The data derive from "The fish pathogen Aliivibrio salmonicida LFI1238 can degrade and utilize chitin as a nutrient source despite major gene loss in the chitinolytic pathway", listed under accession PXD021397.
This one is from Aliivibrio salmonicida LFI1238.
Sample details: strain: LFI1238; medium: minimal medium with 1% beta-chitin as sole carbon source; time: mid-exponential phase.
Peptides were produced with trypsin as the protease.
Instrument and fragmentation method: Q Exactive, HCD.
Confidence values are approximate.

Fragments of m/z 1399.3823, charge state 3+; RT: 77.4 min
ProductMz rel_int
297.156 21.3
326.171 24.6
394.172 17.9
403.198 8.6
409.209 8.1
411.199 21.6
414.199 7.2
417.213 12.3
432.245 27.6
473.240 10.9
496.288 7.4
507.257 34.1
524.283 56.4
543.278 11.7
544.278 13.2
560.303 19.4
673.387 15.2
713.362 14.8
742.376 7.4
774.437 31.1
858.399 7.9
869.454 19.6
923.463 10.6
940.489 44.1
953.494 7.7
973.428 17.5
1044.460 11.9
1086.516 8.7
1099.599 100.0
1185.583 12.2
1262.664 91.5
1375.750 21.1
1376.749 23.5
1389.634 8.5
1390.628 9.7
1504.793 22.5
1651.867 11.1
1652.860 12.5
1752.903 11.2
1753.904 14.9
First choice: INPAGAPTFAPVEFAEGQDLVFTATFEIYPEVTLQGLDK
Estimated confidence: 90%
Calculated monoisotopic mass: 4195.1041 Da
Precursor mass error: +5.0 ppm
Intensity explained: 81%
Bond coverage: 13 of 38
From protein: Trigger factor (tig, B6EHK2)
Order taken from the database: I1-A6, P7-F9, P11-A24, P30-V32, G36-K39
Assigned peaks: 297.156 [PAGA internal]; 326.171 [PVE internal]; 414.199 [GQDL internal]; 417.213 [APTF internal]; 432.245 [y4]; 473.240 [PVEF internal]; 496.288 [a6]; 507.257 [b6-NH3]; 524.283 [b6]; 543.278 [y5-NH3]; 544.278 [PVEFA internal]; 560.303 [y5]; 673.387 [y6]; 774.437 [y7]; 869.454 [b9]; 923.463 [b10-NH3]; 940.489 [b10]; 1099.599 [y10]; 1262.664 [y11]; 1375.750 [y12]; 1376.749 [y12 M+1]; 1504.793 [y13]; 1651.867 [y14]; 1652.860 [y14 M+1]; 1752.903 [y15]; 1753.904 [y15 M+1]